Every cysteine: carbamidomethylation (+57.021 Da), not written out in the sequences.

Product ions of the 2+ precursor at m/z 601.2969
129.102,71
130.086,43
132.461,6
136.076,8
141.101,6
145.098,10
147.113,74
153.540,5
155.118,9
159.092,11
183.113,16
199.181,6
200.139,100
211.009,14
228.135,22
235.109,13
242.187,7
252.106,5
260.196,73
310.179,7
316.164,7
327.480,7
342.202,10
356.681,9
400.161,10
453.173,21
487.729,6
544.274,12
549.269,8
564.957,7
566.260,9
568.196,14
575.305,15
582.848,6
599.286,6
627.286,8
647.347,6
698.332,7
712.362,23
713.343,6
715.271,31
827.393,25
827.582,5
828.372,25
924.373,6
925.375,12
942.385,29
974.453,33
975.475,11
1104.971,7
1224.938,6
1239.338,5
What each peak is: y(1) at 147.113, y(2) at 260.196, y(5) at 575.305, y(6) at 712.362, y(6) 2+ at 356.681, y(7) at 827.393, y(8) at 974.453, y(8) 2+ at 487.729, y(9) 2+ at 544.274, b(2) at 228.135, b(5) at 627.286, b(6) at 698.332, b(8) at 942.385, y(1)-H2O at 129.102, y(1)-NH3 at 130.086, y(2)-H2O at 242.187, b(8)-H2O at 924.373, b(8)-NH3 at 925.375, a(2) at 200.139, internal FDH at 400.161, internal DHAE at 453.173
Best match: NLFDHAEDIK, 99%
Calculated mass: 1200.5775 Da
Neutral mass: 1200.579 Da

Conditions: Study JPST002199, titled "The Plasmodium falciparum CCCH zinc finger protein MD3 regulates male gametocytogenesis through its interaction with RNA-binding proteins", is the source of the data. The sample was digested using trypsin. Method used for fragmentation: HCD.